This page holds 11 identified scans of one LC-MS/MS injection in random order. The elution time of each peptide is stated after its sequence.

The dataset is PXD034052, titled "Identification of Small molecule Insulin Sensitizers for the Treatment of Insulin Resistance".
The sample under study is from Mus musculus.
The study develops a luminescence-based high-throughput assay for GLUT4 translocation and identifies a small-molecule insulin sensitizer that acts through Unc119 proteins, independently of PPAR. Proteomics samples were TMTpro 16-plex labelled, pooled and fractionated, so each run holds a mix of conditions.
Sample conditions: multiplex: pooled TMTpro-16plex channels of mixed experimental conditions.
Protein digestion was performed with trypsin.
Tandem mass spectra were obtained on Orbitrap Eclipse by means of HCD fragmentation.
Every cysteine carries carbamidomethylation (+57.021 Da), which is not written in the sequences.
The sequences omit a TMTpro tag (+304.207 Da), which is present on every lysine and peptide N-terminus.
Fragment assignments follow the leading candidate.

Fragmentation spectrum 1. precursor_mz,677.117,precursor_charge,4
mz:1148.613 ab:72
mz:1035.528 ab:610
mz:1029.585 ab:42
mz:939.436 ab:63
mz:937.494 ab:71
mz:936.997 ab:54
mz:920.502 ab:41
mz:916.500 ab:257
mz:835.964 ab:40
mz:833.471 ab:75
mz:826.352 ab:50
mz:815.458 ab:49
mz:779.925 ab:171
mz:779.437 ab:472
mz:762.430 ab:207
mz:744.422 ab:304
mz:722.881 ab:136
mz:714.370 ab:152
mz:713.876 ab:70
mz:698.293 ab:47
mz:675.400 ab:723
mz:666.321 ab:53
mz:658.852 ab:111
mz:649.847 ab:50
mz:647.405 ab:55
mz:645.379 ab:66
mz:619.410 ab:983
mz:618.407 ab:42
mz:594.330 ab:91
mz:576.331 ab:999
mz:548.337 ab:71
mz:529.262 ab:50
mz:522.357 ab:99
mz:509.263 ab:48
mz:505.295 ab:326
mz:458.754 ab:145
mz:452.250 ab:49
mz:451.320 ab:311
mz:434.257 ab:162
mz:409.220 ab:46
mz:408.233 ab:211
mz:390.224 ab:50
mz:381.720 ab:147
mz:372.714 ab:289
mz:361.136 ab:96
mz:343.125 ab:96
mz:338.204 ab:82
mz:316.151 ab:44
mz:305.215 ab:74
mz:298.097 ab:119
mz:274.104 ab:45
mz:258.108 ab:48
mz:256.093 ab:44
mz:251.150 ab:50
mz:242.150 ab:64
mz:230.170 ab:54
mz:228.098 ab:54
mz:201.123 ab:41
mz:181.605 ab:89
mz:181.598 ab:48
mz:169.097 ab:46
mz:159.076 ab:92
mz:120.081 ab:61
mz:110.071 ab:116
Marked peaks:
- 451.320: y1
- 522.357: y2
- 619.410: y3
- 779.437: y4
- 390.224: y4++
- 916.500: y5
- 458.754: y5++
- 1029.585: y6
- 594.330: y8++
- 658.852: y9++
- 722.881: y10++
- 835.964: y12++
- 936.997: y14++
- 434.257: b1
- 505.295: b2
- 576.331: b3
- 675.400: b4
- 762.430: b5
- 833.471: b6
- 920.502: b7
- 1035.528: b8
- 1148.613: b9
- 649.847: y9-H2O++
- 713.876: y10-H2O++
- 714.370: y10-NH3++
- 744.422: b5-H2O
- 815.458: b6-H2O
- 548.337: a3
- 647.405: a4
- 159.076: int. SA
- 169.097: int. PA
- 242.150: int. LQ
- 251.150: int. IH
- 256.093: int. ASD-H2O
- 258.108: int. QE
- 274.104: int. ASD
- 298.097: int. HC
- 316.151: int. SDI
- 361.136: int. SASD
- 409.220: int. SAIH
- 110.071: immonium H
- 305.215: whole tag
- 937.494: y14++ 13C
Match: EAAVSASDILQESAIHCPAK
Reliability: 0.99
Eluted at 41.3 min

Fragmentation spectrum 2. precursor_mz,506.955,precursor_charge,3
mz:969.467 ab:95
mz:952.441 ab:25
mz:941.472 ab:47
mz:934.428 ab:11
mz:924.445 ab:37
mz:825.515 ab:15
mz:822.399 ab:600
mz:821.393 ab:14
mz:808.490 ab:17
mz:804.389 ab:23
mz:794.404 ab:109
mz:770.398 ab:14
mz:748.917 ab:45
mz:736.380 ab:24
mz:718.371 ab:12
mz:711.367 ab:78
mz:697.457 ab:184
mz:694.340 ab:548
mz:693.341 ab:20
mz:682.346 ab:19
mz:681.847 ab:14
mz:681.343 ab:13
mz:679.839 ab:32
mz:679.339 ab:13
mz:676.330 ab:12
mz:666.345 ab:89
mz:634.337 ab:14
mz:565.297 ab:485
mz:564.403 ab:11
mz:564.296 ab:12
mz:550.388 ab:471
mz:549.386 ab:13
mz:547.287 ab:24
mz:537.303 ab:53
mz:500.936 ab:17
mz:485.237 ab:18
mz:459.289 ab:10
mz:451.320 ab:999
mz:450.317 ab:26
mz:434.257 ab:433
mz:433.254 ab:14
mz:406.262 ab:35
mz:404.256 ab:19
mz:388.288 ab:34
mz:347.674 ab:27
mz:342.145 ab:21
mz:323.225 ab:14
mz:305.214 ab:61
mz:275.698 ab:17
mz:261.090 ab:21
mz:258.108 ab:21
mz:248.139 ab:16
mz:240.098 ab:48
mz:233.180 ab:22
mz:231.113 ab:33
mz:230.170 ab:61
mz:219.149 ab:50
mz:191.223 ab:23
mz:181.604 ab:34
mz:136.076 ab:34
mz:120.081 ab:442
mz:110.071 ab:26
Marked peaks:
- 451.320: y1
- 550.388: y2
- 275.698: y2++
- 697.457: y3
- 825.515: y4
- 434.257: b1
- 565.297: b2
- 694.340: b3
- 822.399: b4
- 969.467: b5
- 808.490: y4-NH3
- 547.287: b2-H2O
- 676.330: b3-H2O
- 804.389: b4-H2O
- 952.441: b5-NH3
- 406.262: a1
- 537.303: a2
- 666.345: a3
- 794.404: a4
- 941.472: a5
- 240.098: int. EQ-H2O
- 258.108: int. EQ
- 261.090: int. ME
- 120.081: immonium F
- 305.214: whole tag
Match: EMEQFVK
Reliability: 0.99
Eluted at 27.0 min

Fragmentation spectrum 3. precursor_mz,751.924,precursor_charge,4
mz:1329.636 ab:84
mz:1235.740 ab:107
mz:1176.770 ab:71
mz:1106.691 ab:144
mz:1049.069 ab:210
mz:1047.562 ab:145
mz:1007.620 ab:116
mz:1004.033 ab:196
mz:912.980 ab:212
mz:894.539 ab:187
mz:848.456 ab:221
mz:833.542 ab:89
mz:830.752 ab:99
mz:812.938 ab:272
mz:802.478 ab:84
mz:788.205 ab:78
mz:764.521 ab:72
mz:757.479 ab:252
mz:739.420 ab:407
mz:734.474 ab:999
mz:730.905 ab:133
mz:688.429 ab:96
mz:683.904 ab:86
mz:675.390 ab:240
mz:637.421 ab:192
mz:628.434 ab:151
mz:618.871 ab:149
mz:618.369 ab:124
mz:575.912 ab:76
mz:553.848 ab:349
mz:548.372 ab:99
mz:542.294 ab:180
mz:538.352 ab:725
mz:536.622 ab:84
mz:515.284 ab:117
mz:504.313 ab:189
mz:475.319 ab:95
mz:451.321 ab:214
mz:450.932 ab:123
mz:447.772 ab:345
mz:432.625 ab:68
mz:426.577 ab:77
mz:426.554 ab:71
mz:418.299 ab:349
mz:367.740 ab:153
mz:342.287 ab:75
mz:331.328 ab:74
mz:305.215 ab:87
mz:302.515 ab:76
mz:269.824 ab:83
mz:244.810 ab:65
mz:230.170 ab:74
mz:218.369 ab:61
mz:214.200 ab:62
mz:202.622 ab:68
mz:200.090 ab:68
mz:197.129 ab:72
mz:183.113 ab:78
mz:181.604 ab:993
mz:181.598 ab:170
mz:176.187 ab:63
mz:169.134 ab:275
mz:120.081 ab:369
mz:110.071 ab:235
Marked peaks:
- 451.321: y1
- 538.352: y2
- 637.421: y3
- 734.474: y4
- 367.740: y4++
- 833.542: y5
- 418.299: b1
- 628.434: b3
- 757.479: b4
- 894.539: b5
- 447.772: b5++
- 1007.620: b6
- 504.313: b6++
- 1106.691: b7
- 553.848: b7++
- 1235.740: b8
- 618.369: b8++
- 675.390: b9++
- 739.420: b10++
- 812.938: b11++
- 848.456: b12++
- 912.980: b13++
- 1047.562: y16-NH3++
- 730.905: b10-NH3++
- 1004.033: b15-H2O++
- 169.134: int. VP-CO
- 197.129: int. VP
- 110.071: immonium H
- 120.081: immonium F
- 305.215: whole tag
- 618.871: b8++ 13C
Match: LPLEHLVENQM[Oxidation]AEVTFVPVSK
Reliability: 0.99
Eluted at 73.4 min

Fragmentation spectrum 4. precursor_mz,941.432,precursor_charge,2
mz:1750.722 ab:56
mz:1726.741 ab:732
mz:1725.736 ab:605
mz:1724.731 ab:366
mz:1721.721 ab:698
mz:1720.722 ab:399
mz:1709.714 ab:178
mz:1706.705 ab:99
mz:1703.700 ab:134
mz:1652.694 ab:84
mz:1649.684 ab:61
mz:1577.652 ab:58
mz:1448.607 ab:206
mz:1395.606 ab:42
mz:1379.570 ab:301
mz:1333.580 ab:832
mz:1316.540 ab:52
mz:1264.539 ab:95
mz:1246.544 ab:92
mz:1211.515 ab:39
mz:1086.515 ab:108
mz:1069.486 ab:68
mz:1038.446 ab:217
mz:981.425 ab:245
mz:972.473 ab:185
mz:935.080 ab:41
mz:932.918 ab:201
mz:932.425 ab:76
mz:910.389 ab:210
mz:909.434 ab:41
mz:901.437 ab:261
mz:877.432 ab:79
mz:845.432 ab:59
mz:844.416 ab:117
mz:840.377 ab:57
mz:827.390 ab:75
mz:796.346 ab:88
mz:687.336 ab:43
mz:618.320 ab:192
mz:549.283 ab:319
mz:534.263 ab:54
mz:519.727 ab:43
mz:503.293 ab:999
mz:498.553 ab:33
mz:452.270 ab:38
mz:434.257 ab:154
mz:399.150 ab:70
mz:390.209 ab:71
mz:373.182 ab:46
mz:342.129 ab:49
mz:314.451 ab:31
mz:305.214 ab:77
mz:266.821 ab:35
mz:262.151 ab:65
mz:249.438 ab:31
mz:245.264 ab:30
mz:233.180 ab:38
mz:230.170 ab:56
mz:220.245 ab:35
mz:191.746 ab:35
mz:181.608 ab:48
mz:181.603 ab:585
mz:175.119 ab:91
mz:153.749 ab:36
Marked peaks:
- 175.119: y1
- 262.151: y2
- 390.209: y3
- 503.293: y4
- 618.320: y5
- 844.416: y7
- 901.437: y8
- 972.473: y9
- 1086.515: y10
- 1246.544: y11
- 1333.580: y12
- 1448.607: y13
- 434.257: b1
- 549.283: b2
- 796.346: b4
- 910.389: b5
- 981.425: b6
- 1038.446: b7
- 1264.539: b9
- 1379.570: b10
- 373.182: y3-NH3
- 827.390: y7-NH3
- 1069.486: y10-NH3
- 932.425: parent-H2O++
- 932.918: parent-NH3++
- 342.129: int. PED
- 399.150: int. GPED
- 305.214: whole tag
Match: EDSCNAGPEDIQSR
Reliability: 0.99
Eluted at 6.1 min

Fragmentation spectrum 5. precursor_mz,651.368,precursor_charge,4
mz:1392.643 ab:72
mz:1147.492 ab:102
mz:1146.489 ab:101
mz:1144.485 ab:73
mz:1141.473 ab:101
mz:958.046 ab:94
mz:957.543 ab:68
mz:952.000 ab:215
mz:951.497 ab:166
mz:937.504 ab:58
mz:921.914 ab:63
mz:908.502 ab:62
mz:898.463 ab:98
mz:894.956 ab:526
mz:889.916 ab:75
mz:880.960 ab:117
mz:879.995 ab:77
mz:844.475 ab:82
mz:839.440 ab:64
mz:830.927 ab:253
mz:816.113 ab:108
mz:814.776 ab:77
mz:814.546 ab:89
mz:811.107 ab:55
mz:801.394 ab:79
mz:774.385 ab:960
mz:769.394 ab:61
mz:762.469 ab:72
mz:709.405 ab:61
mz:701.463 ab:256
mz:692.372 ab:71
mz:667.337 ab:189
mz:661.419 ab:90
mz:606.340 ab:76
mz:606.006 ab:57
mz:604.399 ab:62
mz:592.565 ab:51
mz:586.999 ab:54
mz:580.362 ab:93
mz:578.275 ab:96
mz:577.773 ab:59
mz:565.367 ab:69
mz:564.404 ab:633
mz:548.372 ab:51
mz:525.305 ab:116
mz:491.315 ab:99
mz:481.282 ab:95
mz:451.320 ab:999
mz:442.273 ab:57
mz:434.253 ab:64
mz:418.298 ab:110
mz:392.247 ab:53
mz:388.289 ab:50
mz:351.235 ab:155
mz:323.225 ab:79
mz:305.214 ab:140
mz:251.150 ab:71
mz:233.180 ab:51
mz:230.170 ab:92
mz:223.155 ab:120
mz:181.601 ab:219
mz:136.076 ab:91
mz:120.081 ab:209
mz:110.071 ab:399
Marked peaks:
- 451.320: y1
- 564.404: y2
- 701.463: y3
- 351.235: y3++
- 814.546: y4
- 418.298: b1
- 692.372: b3
- 481.282: b5++
- 667.337: b8++
- 774.385: b10++
- 830.927: b11++
- 894.956: b12++
- 951.497: b13++
- 223.155: int. LH-CO
- 251.150: int. LH
- 110.071: immonium H
- 305.214: whole tag
- 952.000: b13++ 13C
Match: LCNLRPCDVDIQLHIK
Reliability: 0.99
Eluted at 52.0 min

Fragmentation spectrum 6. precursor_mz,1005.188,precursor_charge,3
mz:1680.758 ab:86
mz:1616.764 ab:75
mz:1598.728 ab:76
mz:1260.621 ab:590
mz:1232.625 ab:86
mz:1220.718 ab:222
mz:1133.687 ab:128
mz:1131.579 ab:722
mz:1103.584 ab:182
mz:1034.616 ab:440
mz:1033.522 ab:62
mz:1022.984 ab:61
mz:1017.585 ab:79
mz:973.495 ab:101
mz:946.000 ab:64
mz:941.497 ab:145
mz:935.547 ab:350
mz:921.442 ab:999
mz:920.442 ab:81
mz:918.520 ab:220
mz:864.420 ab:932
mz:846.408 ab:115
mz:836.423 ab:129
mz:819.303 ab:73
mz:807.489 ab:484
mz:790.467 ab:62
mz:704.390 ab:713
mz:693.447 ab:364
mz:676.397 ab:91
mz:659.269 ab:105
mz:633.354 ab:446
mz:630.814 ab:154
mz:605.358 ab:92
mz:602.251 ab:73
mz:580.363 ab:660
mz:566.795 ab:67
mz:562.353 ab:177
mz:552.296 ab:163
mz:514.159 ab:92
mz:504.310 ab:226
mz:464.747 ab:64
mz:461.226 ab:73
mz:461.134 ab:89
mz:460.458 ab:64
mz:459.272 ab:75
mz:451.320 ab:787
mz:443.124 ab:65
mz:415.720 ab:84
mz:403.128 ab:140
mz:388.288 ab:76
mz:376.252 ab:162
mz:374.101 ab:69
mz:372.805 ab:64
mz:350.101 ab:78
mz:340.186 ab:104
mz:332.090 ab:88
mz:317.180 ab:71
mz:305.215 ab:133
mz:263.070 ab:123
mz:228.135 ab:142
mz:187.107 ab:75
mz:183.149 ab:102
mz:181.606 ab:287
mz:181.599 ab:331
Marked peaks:
- 451.320: y1
- 580.363: y2
- 693.447: y3
- 807.489: y4
- 935.547: y5
- 1034.616: y6
- 1133.687: y7
- 1220.718: y8
- 376.252: b1
- 504.310: b2
- 633.354: b3
- 704.390: b4
- 864.420: b5
- 921.442: b6
- 1131.579: b8
- 1260.621: b9
- 1680.758: b13
- 562.353: y2-H2O
- 790.467: y4-NH3
- 918.520: y5-NH3
- 459.272: y5-H2O++
- 1017.585: y6-NH3
- 846.408: b5-H2O
- 1616.764: b13-CH4SO
- 605.358: a3
- 676.397: a4
- 836.423: a5
- 1103.584: a8
- 1232.625: a9
- 187.107: int. SV
- 228.135: int. VQ
- 263.070: int. M[Oxidation]D
- 332.090: int. M[Oxidation]DS-H2O
- 340.186: int. PLE
- 350.101: int. M[Oxidation]DS
- 602.251: int. PLEM[Oxidation]D
- 305.215: whole tag
Match: AQEACGPLEM[Oxidation]DSALSVVQNLEK
Reliability: 0.99
Eluted at 62.1 min

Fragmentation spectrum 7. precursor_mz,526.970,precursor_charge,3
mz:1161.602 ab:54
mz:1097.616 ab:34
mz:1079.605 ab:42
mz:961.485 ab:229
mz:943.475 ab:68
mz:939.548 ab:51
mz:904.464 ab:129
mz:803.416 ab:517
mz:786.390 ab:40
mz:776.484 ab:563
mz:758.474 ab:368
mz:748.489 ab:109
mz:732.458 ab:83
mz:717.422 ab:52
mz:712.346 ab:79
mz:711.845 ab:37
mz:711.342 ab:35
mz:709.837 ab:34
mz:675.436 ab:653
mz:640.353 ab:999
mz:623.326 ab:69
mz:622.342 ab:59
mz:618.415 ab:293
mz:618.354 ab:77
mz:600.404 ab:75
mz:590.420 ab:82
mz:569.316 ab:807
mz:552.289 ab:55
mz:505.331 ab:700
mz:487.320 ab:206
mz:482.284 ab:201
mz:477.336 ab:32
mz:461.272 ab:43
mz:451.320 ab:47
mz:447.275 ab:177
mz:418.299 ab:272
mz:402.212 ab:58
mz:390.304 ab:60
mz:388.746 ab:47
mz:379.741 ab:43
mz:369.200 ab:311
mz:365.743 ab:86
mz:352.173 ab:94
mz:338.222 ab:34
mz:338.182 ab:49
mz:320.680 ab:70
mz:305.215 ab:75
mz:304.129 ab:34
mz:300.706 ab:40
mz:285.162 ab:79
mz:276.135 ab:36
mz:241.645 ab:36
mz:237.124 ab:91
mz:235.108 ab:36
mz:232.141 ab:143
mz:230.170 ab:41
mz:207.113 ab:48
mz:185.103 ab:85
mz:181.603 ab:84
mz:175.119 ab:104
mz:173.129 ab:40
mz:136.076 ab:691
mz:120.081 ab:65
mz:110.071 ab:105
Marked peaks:
- 175.119: y1
- 232.141: y2
- 369.200: y3
- 185.103: y3++
- 482.284: y4
- 241.645: y4++
- 569.316: y5
- 285.162: y5++
- 640.353: y6
- 320.680: y6++
- 803.416: y7
- 402.212: y7++
- 904.464: y8
- 961.485: y9
- 1161.602: y11
- 418.299: b1
- 505.331: b2
- 618.415: b3
- 675.436: b4
- 776.484: b5
- 939.548: b6
- 1097.616: b8
- 352.173: y3-NH3
- 552.289: y5-NH3
- 622.342: y6-H2O
- 623.326: y6-NH3
- 786.390: y7-NH3
- 943.475: y9-H2O
- 487.320: b2-H2O
- 600.404: b3-H2O
- 758.474: b5-H2O
- 1079.605: b8-H2O
- 390.304: a1
- 477.336: a2
- 590.420: a3
- 748.489: a5
- 207.113: int. YA-CO
- 235.108: int. YA
- 338.182: int. SLH
- 110.071: immonium H
- 136.076: immonium Y
- 305.215: whole tag
Match: LSLGTYASLHGR
Reliability: 0.99
Eluted at 25.7 min

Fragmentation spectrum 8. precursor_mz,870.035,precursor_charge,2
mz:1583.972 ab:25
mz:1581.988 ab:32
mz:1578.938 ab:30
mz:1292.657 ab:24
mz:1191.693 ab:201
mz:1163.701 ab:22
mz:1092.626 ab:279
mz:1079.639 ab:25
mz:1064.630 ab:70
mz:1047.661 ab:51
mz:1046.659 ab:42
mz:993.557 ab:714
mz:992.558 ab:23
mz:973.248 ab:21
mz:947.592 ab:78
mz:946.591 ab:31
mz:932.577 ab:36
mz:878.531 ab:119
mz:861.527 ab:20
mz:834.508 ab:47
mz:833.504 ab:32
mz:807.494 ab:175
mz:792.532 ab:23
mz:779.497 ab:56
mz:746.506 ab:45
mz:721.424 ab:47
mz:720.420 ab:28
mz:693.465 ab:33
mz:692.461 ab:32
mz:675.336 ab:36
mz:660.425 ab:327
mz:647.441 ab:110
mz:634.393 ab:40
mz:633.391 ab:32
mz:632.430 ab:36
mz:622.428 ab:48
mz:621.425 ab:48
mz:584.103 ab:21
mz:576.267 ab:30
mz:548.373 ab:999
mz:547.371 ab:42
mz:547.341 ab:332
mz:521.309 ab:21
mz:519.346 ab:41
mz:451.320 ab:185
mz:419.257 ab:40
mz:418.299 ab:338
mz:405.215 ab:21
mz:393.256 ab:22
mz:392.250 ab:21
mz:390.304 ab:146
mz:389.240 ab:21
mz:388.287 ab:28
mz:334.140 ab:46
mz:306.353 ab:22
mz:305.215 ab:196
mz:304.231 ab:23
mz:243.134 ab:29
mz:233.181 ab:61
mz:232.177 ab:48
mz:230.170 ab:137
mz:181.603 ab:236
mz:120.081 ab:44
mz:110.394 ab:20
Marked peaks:
- 451.320: y1
- 548.373: y2
- 647.441: y3
- 746.506: y4
- 932.577: y6
- 1079.639: y7
- 418.299: b1
- 547.341: b2
- 660.425: b3
- 807.494: b4
- 878.531: b5
- 993.557: b6
- 1092.626: b7
- 1191.693: b8
- 390.304: a1
- 519.346: a2
- 632.430: a3
- 779.497: a4
- 1064.630: a7
- 1163.701: a8
- 243.134: int. EL
- 334.140: int. FAD
- 120.081: immonium F
- 305.215: whole tag
Match: IELFADVVPK
Reliability: 0.99
Eluted at 75.2 min

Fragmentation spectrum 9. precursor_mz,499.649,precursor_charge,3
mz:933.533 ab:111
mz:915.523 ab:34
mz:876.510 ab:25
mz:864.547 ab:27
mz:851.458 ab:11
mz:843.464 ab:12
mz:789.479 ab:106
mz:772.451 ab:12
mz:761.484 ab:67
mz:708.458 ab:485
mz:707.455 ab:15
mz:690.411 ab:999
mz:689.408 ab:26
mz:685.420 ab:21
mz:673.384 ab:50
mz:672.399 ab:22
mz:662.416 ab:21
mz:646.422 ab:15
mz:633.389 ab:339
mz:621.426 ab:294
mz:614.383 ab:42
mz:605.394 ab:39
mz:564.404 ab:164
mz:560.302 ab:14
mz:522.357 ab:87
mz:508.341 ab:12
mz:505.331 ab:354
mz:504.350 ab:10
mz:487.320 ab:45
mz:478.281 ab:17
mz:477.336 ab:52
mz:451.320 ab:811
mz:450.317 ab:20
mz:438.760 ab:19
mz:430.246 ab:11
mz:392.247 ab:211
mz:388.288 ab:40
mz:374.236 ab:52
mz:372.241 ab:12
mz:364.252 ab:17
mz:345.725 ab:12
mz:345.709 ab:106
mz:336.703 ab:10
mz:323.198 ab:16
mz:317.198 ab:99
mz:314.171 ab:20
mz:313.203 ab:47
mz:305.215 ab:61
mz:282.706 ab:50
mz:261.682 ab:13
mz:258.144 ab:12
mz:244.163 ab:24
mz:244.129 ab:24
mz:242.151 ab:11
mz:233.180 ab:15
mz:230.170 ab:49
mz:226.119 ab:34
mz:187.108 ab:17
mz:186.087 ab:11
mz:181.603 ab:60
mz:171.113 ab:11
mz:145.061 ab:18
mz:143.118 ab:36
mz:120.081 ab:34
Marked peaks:
- 451.320: y1
- 564.404: y2
- 282.706: y2++
- 621.426: y3
- 708.458: y4
- 864.547: y6
- 392.247: b1
- 505.331: b2
- 633.389: b3
- 690.411: b4
- 789.479: b5
- 876.510: b6
- 933.533: b7
- 345.725: y4-H2O++
- 487.320: b2-H2O
- 672.399: b4-H2O
- 673.384: b4-NH3
- 772.451: b5-NH3
- 915.523: b7-H2O
- 364.252: a1
- 477.336: a2
- 605.394: a3
- 662.416: a4
- 761.484: a5
- 143.118: int. GL-CO
- 145.061: int. SG
- 171.113: int. GL
- 186.087: int. QG
- 187.108: int. VS
- 226.119: int. GVS-H2O
- 242.151: int. LQ
- 244.129: int. GVS
- 258.144: int. SGL
- 305.215: whole tag
Match: SLQGVSGLK
Reliability: 0.99
Eluted at 25.8 min

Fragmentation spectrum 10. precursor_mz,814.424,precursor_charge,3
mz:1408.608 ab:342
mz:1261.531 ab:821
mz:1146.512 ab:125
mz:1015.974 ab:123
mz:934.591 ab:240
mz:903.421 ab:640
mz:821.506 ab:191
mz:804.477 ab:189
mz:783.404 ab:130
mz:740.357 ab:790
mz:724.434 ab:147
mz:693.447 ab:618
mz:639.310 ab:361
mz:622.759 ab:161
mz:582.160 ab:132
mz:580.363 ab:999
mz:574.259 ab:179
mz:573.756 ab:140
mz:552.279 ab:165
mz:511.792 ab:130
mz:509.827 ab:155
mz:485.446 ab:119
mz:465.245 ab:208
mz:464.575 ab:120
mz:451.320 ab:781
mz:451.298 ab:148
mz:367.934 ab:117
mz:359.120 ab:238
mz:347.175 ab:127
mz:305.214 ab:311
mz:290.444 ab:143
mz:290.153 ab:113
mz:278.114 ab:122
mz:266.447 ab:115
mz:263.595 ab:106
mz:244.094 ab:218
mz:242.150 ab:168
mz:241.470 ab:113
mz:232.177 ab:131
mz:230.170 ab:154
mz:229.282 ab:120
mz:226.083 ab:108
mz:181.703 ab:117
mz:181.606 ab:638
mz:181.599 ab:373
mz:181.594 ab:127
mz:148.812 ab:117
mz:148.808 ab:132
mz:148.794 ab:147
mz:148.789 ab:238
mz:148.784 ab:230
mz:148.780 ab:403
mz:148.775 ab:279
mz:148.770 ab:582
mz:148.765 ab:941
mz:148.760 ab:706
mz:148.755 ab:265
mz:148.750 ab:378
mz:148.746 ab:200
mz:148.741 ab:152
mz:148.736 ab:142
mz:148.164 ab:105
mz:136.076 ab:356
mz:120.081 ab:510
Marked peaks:
- 451.320: y1
- 580.363: y2
- 693.447: y3
- 821.506: y4
- 934.591: y5
- 465.245: b1
- 552.279: b2
- 639.310: b3
- 740.357: b4
- 903.421: b5
- 1146.512: b7
- 1261.531: b8
- 1408.608: b9
- 804.477: y4-NH3
- 226.083: int. NE-H2O
- 242.150: int. LQ
- 244.094: int. NE
- 278.114: int. YN
- 359.120: int. NED
- 120.081: immonium F
- 136.076: immonium Y
- 305.214: whole tag
Match: CSSTYNEDFVLQLEK
Reliability: 0.99
Eluted at 52.4 min

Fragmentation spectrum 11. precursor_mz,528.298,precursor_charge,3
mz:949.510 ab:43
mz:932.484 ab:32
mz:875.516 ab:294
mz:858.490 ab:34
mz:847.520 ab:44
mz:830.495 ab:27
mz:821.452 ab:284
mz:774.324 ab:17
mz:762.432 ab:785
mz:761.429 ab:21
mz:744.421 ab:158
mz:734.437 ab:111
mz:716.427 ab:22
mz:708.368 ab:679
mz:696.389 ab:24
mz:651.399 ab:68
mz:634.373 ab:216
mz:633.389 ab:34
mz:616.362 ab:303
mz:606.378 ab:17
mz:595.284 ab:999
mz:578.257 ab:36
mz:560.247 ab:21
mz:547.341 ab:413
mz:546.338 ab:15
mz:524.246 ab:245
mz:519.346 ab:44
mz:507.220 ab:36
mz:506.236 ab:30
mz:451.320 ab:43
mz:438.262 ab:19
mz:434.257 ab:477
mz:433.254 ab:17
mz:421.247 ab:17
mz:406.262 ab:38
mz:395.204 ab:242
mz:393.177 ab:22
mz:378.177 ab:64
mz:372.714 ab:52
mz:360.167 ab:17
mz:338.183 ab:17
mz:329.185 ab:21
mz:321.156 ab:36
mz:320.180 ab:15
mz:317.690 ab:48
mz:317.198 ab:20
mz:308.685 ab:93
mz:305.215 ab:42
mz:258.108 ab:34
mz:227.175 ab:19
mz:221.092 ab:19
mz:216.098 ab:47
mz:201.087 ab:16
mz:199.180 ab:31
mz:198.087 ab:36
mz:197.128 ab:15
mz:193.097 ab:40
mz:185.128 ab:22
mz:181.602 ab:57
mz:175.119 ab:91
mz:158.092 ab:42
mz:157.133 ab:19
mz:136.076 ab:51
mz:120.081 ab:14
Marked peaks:
- 175.119: y1
- 338.183: y2
- 395.204: y3
- 524.246: y4
- 595.284: y5
- 708.368: y6
- 821.452: y7
- 949.510: y8
- 434.257: b1
- 547.341: b2
- 634.373: b3
- 762.432: b4
- 875.516: b5
- 158.092: y1-NH3
- 321.156: y2-NH3
- 378.177: y3-NH3
- 506.236: y4-H2O
- 507.220: y4-NH3
- 578.257: y5-NH3
- 932.484: y8-NH3
- 616.362: b3-H2O
- 744.421: b4-H2O
- 858.490: b5-NH3
- 406.262: a1
- 519.346: a2
- 606.378: a3
- 734.437: a4
- 847.520: a5
- 157.133: int. IA-CO
- 185.128: int. IA
- 193.097: int. GY-CO
- 198.087: int. SQ-H2O
- 199.180: int. LI-CO
- 201.087: int. AE
- 216.098: int. SQ
- 221.092: int. GY
- 227.175: int. LI
- 258.108: int. AEG
- 136.076: immonium Y
- 305.215: whole tag
Match: EISQLIAEGYR
Reliability: 0.99
Eluted at 40.6 min